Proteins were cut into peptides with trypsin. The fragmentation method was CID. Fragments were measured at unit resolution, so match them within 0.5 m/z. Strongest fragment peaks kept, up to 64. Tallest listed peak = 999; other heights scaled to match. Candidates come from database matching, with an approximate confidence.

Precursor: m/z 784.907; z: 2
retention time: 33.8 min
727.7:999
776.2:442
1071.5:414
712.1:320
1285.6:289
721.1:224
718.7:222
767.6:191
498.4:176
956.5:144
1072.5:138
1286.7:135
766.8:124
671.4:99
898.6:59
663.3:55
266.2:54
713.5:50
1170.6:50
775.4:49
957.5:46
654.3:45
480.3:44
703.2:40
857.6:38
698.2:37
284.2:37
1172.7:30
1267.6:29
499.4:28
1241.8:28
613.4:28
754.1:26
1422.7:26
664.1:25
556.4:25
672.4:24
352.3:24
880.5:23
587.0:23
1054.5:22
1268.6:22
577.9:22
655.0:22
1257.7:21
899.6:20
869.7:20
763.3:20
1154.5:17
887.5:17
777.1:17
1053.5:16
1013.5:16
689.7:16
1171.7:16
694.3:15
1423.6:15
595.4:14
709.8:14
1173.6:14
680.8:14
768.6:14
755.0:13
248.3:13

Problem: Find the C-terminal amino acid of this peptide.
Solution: Lysine, i.e. K.

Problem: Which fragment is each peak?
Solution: 284.2 y(2) +HK; 498.4 y(4) +TI; 613.4 y(5) +D; 898.6 y(8) +SVV; 727.7 y(13)^2; 556.4 b(5); 671.4 b(6) +D; 857.6 b(8) +SV; 956.5 b(9) +V; 1071.5 b(10) +D; 1172.7 b(11) +T; 1285.6 b(12) +I; 1422.7 b(13) +H; 712.1 b(13)^2; 266.2 y(2)-H2O; 480.3 y(4)-H2O; 880.5 y(8)-H2O; 718.7 y(13)-H2O^2; 654.3 b(6)-NH3; 1053.5 b(10)-H2O; 1054.5 b(10)-NH3; 1267.6 b(12)-H2O; 1257.7 a(12); 776.2 precursor-H2O^2; 499.4 y(4) 13C; 672.4 b(6) 13C; 899.6 y(8) 13C; 957.5 b(9) 13C; 1072.5 b(10) 13C; 1173.6 b(11) 13C; 1286.7 b(12) 13C; 1423.6 b(13) 13C

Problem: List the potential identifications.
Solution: DGINRDSVVDTIHK [99%]